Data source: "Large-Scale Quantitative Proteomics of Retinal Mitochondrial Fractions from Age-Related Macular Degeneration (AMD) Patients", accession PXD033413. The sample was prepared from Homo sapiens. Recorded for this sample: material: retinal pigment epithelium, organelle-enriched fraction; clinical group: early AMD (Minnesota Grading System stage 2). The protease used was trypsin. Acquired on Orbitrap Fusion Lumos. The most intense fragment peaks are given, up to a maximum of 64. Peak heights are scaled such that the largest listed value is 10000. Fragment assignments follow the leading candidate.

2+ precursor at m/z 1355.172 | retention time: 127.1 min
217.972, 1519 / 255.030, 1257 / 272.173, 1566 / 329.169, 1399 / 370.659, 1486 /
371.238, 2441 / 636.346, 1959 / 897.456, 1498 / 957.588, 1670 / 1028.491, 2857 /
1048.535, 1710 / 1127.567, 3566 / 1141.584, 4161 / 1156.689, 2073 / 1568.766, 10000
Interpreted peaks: y2 +PR = 272.17, y3 +V = 371.24, y9 = 1048.54, y15 = 1568.77, b6 = 636.35, b8 +FN = 897.46, b9 +M = 1028.49, b10 +L = 1141.58
Top hit: GTNHLLFNMLPGGPPDYNTALDVPR
Chance of being right: 0.90
Modified residues: none; Molecular formula: C121H185N33O36S; Theoretical neutral mass: 2708.3381 Da; Source protein: Exostosin-2 (EXT2, Q93063)